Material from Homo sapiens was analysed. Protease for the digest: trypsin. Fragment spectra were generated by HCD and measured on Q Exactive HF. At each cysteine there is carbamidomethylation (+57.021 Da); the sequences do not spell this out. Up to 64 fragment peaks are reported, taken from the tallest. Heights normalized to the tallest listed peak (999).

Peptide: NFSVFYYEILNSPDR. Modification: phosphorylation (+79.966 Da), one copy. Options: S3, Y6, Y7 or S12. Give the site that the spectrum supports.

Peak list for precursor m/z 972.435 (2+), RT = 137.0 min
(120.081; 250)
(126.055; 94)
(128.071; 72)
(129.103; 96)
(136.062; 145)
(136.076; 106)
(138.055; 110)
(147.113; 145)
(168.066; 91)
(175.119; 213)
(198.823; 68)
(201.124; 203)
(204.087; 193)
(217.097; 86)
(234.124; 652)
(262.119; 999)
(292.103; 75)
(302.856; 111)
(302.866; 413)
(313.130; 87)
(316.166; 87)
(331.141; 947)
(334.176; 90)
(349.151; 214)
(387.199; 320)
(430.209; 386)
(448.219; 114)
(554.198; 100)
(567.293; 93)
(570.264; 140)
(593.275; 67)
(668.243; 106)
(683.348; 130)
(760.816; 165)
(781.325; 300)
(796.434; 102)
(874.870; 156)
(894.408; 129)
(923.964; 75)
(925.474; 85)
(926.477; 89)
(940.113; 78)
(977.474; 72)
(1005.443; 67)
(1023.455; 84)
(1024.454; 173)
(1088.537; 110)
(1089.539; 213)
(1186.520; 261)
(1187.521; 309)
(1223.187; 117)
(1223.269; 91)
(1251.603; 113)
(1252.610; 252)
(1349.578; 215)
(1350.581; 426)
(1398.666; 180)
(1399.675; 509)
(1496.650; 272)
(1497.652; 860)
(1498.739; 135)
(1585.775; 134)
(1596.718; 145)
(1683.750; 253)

The modification is placed on S12, which gives NFSVFYYEILNS[Phospho]PDR. ion(s): y5 at 668.243, y6 at 781.325 and y7 at 894.408 | fits: S12 | does not fit: Y7. Ion(s) y6 at 781.325, y7 at 894.408 and y9 at 1186.520: match for S12, no match for Y6. Evidence: y6 at 781.325, y9 at 1186.520 and y11 at 1496.650. Fits S12. Does not fit S3.

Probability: 0.99
What each peak is: 120.081 imm(F); 136.076 imm(Y); 175.119 y1; 234.124 a2; 262.119 b2; 316.166 FSV-H2O internal; 331.141 b3-H2O; 334.176 FSV internal; 349.151 b3; 387.199 y3; 430.209 b4-H2O; 448.219 b4; 554.198 y4; 570.264 y5-H3PO4; 668.243 y5; 683.348 y6-H3PO4; 781.325 y6; 796.434 y7-H3PO4; 894.408 y7; 925.474 y8-H3PO4; 926.477 y8-H3PO4 iso1; 1005.443 y8-H2O; 1023.455 y8; 1088.537 y9-H3PO4; 1186.520 y9; 1187.521 y9 iso1; 1251.603 y10-H3PO4; 1349.578 y10; 1398.666 y11-H3PO4; 1496.650 y11